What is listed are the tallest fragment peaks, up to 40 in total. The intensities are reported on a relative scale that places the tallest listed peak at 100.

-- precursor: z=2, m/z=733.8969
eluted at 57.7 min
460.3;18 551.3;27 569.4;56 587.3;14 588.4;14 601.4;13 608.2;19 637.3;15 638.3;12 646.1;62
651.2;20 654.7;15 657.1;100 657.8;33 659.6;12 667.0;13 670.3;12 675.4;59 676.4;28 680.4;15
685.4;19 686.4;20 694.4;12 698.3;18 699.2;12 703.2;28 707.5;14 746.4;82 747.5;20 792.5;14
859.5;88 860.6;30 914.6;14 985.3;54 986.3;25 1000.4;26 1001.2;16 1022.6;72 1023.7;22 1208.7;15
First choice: ASTGQYIASQTVLK (prob. 99%)
Modifications: none; Elemental formula: C64H107N17O22; Monoisotopic mass: 1465.7777 Da; Precursor error: +1.1 ppm; Matched intensity: 43%; Bonds covered: 6 of 13; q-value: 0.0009; Observed mass: 1465.779 Da
Peak annotations: 460.3 is y4, 608.2 is b6, 675.4 is y6, 676.4 is y6 M+1, 698.3 is y13^2+, 703.2 is b7-H2O, 746.4 is y7, 747.5 is y7 M+1, 792.5 is b8, 859.5 is y8, 860.6 is y8 M+1, 1022.6 is y9, 1023.7 is y9 M+1

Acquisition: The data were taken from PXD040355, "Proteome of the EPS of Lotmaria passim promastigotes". The sample: organism: Lotmaria passim; material: extracellular polymeric substances with extracellular vesicles from promastigotes; time: late-log phase; extract: 100,000 x g ultracentrifugation pellet, in-gel trypsin digest. Peptides were produced with trypsin as the protease. MS instrument: LTQ Orbitrap Velos | fragmentation: CID. The fragment scans are low resolution (about ±0.5 m/z).